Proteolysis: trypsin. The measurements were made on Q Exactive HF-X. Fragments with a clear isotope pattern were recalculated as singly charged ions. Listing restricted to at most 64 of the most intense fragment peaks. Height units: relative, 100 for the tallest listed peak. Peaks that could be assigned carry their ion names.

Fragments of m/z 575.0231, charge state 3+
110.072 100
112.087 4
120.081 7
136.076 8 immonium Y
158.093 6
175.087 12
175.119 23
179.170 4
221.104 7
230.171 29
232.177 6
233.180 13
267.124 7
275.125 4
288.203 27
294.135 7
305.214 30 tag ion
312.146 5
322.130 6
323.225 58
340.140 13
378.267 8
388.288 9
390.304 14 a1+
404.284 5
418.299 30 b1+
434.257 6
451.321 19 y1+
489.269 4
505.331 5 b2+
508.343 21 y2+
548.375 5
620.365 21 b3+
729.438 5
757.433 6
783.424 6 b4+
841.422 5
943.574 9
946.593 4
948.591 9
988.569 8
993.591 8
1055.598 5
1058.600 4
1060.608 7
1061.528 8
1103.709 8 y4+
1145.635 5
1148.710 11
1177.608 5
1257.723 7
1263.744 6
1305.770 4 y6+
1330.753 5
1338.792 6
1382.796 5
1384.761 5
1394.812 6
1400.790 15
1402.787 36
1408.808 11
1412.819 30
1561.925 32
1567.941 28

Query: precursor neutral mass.
Neutral mass = 3 × (m/z − 1.00728) = 1722.047 Da.

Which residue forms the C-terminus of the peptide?
Lysine, symbol K.

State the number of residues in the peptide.
It has 7 residues.

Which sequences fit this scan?
(+304.21)-LSDYK(+304.21)GK(+304.21)
Assignment confidence: confident

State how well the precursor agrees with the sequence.
The calculated value is m/z 575.0239, and the resulting error is -1.3 ppm.

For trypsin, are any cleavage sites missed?
1 in total, after K5.